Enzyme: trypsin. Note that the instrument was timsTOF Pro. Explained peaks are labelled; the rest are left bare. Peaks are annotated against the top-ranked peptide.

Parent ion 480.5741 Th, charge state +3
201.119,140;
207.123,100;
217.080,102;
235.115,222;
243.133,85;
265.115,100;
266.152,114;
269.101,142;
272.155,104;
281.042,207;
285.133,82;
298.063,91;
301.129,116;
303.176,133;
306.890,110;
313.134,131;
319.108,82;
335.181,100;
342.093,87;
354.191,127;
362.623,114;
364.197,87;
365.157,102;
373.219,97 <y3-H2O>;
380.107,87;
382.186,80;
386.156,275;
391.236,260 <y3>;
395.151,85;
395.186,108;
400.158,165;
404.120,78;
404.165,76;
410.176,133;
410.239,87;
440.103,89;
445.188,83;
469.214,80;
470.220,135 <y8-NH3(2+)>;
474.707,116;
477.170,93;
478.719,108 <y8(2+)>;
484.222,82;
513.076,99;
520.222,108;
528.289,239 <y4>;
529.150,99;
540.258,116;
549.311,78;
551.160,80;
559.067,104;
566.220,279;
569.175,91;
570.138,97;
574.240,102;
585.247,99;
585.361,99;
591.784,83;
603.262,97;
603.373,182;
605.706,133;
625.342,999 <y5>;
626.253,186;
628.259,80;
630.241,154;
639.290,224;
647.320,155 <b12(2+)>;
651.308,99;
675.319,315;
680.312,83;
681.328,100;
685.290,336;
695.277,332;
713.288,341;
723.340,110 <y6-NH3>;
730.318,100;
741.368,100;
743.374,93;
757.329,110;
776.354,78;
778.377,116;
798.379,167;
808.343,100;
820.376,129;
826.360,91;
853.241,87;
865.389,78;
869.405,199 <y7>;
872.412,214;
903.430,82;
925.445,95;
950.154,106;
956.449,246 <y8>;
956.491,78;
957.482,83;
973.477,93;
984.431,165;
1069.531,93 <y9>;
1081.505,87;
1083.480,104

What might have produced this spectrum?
{"LAGELSEDPHFPK": "secure, 99%"}

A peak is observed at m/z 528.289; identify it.
At m/z 528.289 the ion is y4, which denotes the last 4 residues (HFPK), charge 1+.

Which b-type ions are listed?
b12.

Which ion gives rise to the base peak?
The peak at m/z 625.342 is assigned to y5, which represents the last 5 residues (PHFPK), charge 1+.

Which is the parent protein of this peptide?
Sulfhydryl oxidase (LOC113098058, A0A6P6PCL7, Carassius auratus), residues 493 to 505 (shared; other genes: 4).